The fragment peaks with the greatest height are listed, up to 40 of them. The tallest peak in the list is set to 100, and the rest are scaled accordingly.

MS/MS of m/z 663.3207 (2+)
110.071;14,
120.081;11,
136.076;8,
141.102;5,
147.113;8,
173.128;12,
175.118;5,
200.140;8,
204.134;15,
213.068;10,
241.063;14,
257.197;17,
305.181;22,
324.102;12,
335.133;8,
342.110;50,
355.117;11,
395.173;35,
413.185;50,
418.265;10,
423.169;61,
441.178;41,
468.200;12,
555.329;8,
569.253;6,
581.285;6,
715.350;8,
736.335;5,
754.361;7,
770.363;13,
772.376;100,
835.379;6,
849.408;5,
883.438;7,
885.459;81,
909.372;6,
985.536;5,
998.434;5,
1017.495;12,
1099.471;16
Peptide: C(+39.99)PTVIGC(+57.02)HLTGK
Confidence: medium, 75%
Fragment assignments: {"Imm-H": 110.07, "y_1+": 147.11, "y_2+": 204.13, "a_2+": 213.07, "b_2+": 241.06, "y_3+": 305.18, "b_3-H2O+": 324.10, "b_3+": 342.11, "GC(+57.02)H internal": 355.12, "a_4+": 413.19, "y_4+": 418.27, "b_4-H2O+": 423.17, "b_4+": 441.18, "IGC(+57.02)H internal": 468.20, "y_5+": 555.33, "y_6+": 715.35, "y_7-H2O+": 754.36, "y_7+": 772.38, "y_8+": 885.46}

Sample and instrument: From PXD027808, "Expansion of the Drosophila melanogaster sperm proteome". This sample is of Drosophila melanogaster origin. Sample conditions: strain: w1118; material: sperm from seminal vesicles; time: 7 days old; medium: cornmeal medium. Protease for the digest: trypsin. The instrument in this experiment was Q Exactive.